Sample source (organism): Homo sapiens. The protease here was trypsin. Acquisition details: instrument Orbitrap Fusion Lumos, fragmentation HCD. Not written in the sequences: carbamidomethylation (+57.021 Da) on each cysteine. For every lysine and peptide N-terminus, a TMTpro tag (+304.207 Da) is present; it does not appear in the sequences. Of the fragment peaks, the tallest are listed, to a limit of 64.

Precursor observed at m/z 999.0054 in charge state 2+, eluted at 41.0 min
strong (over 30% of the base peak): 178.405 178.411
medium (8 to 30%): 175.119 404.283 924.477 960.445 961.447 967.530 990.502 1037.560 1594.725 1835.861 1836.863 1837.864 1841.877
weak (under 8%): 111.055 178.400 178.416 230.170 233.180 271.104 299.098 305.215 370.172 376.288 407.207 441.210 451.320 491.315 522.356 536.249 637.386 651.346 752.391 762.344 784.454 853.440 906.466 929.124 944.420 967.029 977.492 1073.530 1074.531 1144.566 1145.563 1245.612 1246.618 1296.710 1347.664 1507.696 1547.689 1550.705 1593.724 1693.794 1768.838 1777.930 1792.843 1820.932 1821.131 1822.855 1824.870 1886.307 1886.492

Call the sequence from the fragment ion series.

Precursor record: m/z 999.0054 | charge 2+ | neutral mass 1995.996 Da.

y ions read from the C-terminal end; the starting point is water plus a proton (19.018):
y1 175.119: +156.101 = R
y3 407.207: +232.088 = perhaps M + T (order unknown)
y4 536.249: +129.042 = E
y6 762.344: +226.095 = perhaps E + P (order unknown)
y8 960.445: +198.101 = perhaps P + T (order unknown)
y9 1073.530: +113.085 = L/I
y10 1144.566: +71.036 = A
y11 1245.612: +101.046 = T
y(n) 1593.724: +348.112 = a gap that this step does not resolve
Last y -> MH+ (whole peptide): 403.28 = V with the terminal +304.21

b ladder (N-terminus first), start = proton (1.007):
b1 404.283: +403.276 = V with the terminal +304.21
b2 491.315: +87.032 = S
b3 651.346: +160.031 = C(+57.02)
b4 752.391: +101.045 = T
b5 853.440: +101.049 = T
b6 924.477: +71.037 = A
b7 1037.560: +113.083 = L/I

The steps fix VSCTTAL{198.101}{226.095}E{232.088}R, where a mass stands for residues that they leave open. Any L could be I.

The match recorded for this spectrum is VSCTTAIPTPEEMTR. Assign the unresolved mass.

- PT: calculated 198.100, observed 198.101
- PE: calculated 226.095, observed 226.095
- MT: calculated 232.088, observed 232.088
The peptide's calculated mass is 1995.993 Da.

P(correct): 0.99
Fragment ions: 175.12 [y1] | 305.22 [intact tag] | 376.29 [a1] | 404.28 [b1] | 407.21 [y3] | 491.32 [b2] | 536.25 [y4] | 651.35 [b3] | 752.39 [b4] | 762.34 [y6] | 853.44 [b5] | 906.47 [b6-H2O] | 924.48 [b6] | 960.45 [y8] | 961.45 [y8 isotope] | 1037.56 [b7] | 1073.53 [y9] | 1074.53 [y9 isotope] | 1144.57 [y10] | 1245.61 [y11] | 1593.72 [y14]